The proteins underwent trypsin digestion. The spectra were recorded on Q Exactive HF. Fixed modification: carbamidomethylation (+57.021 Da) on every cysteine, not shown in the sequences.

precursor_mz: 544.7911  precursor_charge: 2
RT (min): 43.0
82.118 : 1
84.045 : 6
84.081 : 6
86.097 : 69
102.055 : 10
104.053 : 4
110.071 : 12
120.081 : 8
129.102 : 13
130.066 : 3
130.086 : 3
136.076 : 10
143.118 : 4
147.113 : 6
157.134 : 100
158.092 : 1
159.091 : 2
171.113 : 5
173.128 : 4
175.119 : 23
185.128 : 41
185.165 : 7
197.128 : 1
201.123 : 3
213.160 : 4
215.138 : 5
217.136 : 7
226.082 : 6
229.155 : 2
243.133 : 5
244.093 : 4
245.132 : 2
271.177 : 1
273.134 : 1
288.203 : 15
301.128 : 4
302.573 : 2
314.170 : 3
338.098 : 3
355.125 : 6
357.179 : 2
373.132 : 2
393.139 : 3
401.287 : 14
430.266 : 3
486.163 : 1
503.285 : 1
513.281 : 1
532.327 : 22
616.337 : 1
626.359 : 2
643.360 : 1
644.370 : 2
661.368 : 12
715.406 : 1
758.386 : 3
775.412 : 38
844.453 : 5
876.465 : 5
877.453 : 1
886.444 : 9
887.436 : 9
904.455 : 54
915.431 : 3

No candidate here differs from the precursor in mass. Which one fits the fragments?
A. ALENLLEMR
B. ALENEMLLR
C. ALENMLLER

Answer B: ALENEMLLR. Matching b and y ions: 6 for A, 9 for B and 6 for C.

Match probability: 99%
Peak assignments:
y(1)+ 175.119
y(2)+ 288.203
y(3)+ 401.287
y(4)+ 532.327
y(5)+ 661.368
y(6)+ 775.412
y(7)+ 904.455
b(2)+ 185.128
b(3)+ 314.170
y(1)-NH3+ 158.092
y(2)-NH3+ 271.177
y(5)-H2O+ 643.360
y(6)-NH3+ 758.386
y(7)-H2O+ 886.444
y(7)-NH3+ 887.436
a(2)+ 157.134
internal-LE-CO 215.138
internal-ML-CO 217.136
internal-EN-H2O 226.082
internal-LE 243.133
internal-EN 244.093
internal-ML 245.132
internal-ENE-H2O 355.125
internal-LEN 357.179
internal-ENE 373.132
E-H2O immonium 84.045
L/I immonium 86.097
E immonium 102.055
M immonium 104.053